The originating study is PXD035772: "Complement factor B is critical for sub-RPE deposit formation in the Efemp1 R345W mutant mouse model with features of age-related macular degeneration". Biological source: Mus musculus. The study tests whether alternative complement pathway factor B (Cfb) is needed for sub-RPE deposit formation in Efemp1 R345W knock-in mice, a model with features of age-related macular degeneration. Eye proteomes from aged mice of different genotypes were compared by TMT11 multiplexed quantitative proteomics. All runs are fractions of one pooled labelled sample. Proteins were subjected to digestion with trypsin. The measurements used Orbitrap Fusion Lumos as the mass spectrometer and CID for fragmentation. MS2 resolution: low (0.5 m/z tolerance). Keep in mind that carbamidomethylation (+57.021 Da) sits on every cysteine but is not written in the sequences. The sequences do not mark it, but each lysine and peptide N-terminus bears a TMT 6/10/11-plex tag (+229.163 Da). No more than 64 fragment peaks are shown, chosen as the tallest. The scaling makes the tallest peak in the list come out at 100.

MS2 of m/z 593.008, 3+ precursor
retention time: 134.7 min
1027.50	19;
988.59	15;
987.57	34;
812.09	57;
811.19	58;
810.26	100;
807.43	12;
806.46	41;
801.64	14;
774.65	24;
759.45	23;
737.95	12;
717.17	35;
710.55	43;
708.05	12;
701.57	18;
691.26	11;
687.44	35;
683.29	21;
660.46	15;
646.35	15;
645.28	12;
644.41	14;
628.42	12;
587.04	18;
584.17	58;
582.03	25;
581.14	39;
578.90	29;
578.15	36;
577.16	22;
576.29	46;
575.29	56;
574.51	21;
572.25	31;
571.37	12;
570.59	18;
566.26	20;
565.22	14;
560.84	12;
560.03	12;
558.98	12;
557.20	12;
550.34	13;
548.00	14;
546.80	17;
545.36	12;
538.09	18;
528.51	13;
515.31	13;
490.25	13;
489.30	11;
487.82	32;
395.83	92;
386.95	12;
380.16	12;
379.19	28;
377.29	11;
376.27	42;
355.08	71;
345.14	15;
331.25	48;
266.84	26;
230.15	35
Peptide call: DISTILDEERK
Chance of being right: 0.99
Also possible: none close
Formula: C71[13C]8H135N17[15N]2O26 | Theoretical neutral mass: 1776.0035 Da | Intensity explained: 29% | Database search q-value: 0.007 | Species: Mus musculus
Annotation: 376.27: y1, 266.84: y2^2, 331.25: y3^2, 395.83: y4^2, 566.26: y7^2, 660.46: y9^2, 717.17: y10^2, 345.14: b1, 545.36: b3, 646.35: b4, 759.45: b5, 987.57: b7, 558.98: b8^2, 701.57: b10^2, 515.31: y2-NH3, 644.41: y3-NH3, 628.42: b4-H2O, 587.04: parent-H2O^3, 377.29: y1 iso1, 988.59: b7 iso1